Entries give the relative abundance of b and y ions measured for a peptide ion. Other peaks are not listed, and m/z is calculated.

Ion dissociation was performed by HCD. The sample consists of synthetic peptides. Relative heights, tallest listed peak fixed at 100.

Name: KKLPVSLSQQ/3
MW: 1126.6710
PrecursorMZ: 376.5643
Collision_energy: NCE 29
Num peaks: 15
129.102 32 b2++
147.076 100 y1+
257.197 11 b2+
283.705 4 b5++
327.221 7 b6++
362.167 4 y3+
370.281 44 b3+
383.763 39 b7++
427.279 43 b8++
467.334 4 b4+
491.308 33 b9++
566.402 18 b5+
653.434 42 b6+
766.519 28 b7+
853.551 14 b8+

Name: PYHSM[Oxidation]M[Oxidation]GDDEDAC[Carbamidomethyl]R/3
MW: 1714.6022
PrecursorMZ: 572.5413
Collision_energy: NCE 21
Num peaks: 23
316.628 12 b5++
335.150 8 y2+
383.145 9 y6++
390.146 21 b6++
398.182 15 b3+
406.187 37 y3+
418.657 20 b7++
476.170 100 b8++
521.214 67 y4+
533.684 82 b9++
542.687 14 y9++
598.205 52 b10++
616.205 8 y10++
632.250 21 b5+
650.256 39 y5+
655.719 34 b11++
659.721 21 y11++
691.237 8 b12++
765.283 50 y6+
809.782 9 y13++
880.310 12 y7+
937.332 16 y8+
951.333 11 b8+

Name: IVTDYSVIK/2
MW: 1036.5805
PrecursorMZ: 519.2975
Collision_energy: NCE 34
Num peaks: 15
147.113 15 y1+
213.160 44 b2+
260.197 31 y2+
314.207 2 b3+
359.265 12 y3+
413.221 1 y7++
429.234 1 b4+
446.297 17 y4+
592.298 1 b5+
609.361 31 y5+
679.330 4 b6+
724.388 14 y6+
778.398 1 b7+
825.435 100 y7+
924.504 20 y8+

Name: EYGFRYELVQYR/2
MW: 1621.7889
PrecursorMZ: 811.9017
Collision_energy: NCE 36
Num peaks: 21
175.119 66 y1+
293.113 14 b2+
338.182 17 y2+
350.135 9 b3+
466.241 26 y3+
529.751 2 b8++
563.804 5 y8++
565.309 30 y4+
637.338 2 y9++
653.304 18 b5+
665.849 8 y10++
678.393 47 y5+
747.380 100 y11++
807.436 43 y6+
816.367 7 b6+
945.410 46 b7+
970.499 88 y7+
1058.494 46 b8+
1157.563 42 b9+
1285.621 26 b10+
1448.684 6 b11+

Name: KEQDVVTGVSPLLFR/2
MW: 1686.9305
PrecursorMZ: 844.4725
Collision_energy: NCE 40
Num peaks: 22
175.119 45 y1+
258.145 22 b2+
322.187 14 y2+
386.203 23 b3+
435.271 11 y3+
501.230 28 b4+
548.355 2 y4+
600.299 16 b5+
645.408 28 y5+
699.367 5 b6+
732.440 31 y6+
800.415 1 b7+
831.509 11 y7+
888.530 57 y8+
956.505 1 b9+
989.578 100 y9+
1043.537 1 b10+
1088.646 77 y10+
1187.715 31 y11+
1302.742 19 y12+
1430.800 7 y13+
1559.843 3 y14+